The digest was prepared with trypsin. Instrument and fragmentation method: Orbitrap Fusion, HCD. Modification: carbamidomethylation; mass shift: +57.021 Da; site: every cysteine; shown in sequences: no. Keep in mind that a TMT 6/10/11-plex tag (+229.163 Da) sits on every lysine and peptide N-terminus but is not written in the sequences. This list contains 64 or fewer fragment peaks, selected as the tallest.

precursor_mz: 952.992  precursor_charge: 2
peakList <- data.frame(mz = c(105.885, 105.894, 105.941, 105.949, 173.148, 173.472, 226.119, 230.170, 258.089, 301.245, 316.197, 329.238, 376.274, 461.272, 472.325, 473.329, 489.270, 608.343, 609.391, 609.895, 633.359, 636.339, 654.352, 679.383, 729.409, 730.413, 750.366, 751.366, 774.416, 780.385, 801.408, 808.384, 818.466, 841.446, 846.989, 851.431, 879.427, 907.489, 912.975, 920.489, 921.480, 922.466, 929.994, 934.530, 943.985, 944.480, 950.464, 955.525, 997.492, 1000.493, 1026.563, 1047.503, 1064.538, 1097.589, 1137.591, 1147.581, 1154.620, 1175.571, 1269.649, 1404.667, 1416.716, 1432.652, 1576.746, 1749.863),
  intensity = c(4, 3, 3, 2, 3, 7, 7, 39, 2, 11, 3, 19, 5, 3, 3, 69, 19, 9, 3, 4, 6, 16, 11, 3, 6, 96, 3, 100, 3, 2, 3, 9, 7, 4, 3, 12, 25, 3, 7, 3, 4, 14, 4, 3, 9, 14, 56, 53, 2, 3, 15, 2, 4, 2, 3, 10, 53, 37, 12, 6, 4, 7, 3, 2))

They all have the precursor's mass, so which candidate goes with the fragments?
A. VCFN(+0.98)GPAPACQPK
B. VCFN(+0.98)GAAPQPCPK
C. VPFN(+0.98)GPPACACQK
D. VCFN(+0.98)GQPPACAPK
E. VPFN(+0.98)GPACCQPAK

Selected: B, VCFN(+0.98)GAAPQPCPK. Totals of matched b and y ions: 13 for A, 21 for B, 3 for C, 13 for D and 3 for E.

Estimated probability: 0.99
Fragment matches:
y1	376.274
y2	473.329
y3	633.359
y4	730.413
y6	955.525
y7	1026.563
y8	1097.589
y9	1154.620
y10	1269.649
y11	1416.716
y12	1576.746
b1	329.238
b2	489.270
b3	636.339
b4	751.366
b5	808.384
b6	879.427
b7	950.464
b8	1047.503
b9	1175.571
b11	1432.652
y5-NH3	841.446
y9-NH3	1137.591
a1	301.245
a2	461.272
a3	608.343
a6	851.431
a7	922.466
a9	1147.581
a11	1404.667
p-H2O++	943.985
p-NH3++	944.480
PQ internal	226.119
PC internal	258.089
intact tag	230.170